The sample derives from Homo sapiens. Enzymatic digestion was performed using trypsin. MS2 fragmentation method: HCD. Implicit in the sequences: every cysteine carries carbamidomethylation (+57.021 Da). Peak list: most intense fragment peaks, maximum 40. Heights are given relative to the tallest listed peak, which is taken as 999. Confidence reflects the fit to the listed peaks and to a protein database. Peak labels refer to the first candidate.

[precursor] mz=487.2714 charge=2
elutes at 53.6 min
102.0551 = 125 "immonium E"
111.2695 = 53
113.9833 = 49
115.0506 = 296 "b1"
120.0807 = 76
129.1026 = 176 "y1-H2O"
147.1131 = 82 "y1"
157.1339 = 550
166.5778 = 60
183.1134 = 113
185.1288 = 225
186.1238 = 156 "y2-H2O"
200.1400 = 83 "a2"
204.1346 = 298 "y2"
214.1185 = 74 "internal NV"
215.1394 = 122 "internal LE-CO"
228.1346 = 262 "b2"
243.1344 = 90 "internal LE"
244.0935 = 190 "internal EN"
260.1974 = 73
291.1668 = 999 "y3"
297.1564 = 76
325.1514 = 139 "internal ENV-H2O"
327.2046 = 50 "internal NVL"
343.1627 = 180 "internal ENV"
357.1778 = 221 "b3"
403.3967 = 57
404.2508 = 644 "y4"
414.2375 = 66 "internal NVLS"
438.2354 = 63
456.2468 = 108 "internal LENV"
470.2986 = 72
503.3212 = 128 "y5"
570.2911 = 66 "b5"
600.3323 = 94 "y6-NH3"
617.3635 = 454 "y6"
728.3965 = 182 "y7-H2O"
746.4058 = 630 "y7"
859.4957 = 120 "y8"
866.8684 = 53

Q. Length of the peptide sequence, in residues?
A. Peptide length = 9 residues.

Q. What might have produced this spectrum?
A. (carb)-ALENVLSGK
Probability correct: 99%

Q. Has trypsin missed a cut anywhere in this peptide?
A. No missed cleavages.

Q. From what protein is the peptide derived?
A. NADH dehydrogenase [ubiquinone] 1 alpha subcomplex subunit 2 (NDUFA2, O43678), residues 90 to 98.